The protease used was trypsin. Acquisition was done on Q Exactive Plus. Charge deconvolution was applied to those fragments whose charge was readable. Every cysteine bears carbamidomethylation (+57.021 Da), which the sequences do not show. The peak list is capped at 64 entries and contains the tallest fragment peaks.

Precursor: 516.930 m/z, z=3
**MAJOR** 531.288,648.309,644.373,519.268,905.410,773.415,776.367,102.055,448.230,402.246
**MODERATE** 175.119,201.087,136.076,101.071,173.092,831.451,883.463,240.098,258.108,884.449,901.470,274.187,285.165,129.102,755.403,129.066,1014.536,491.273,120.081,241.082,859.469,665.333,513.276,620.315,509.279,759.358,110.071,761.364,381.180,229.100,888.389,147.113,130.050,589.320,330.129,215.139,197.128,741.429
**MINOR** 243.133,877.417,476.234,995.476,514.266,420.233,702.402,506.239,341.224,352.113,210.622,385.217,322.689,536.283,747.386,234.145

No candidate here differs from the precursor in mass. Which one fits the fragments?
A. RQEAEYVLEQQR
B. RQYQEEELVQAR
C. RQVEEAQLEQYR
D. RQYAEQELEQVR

D, which is RQYAEQELEQVR.

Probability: 0.99
Peak labels:
175.119  y1 +R
274.187  y2 +V
402.246  y3 +Q
531.288  y4 +E
644.373  y5 +L
322.689  y5++
773.415  y6 +E
901.470  y7 +Q
285.165  b2 +RQ
448.230  b3 +Y
519.268  b4 +A
648.309  b5 +E
776.367  b6 +Q
905.410  b7 +E
385.217  y3-NH3
513.276  y4-H2O
514.266  y4-NH3
755.403  y6-H2O
883.463  y7-H2O
884.449  y7-NH3
888.389  b7-NH3
420.233  a3
491.273  a4
620.315  a5
877.417  a7
173.092  internal AE-CO
201.087  internal AE
215.139  internal EL-CO
240.098  internal EQ-H2O
243.133  internal EL
258.108  internal EQ
101.071  Imm-Q
102.055  Imm-E
136.076  Imm-Y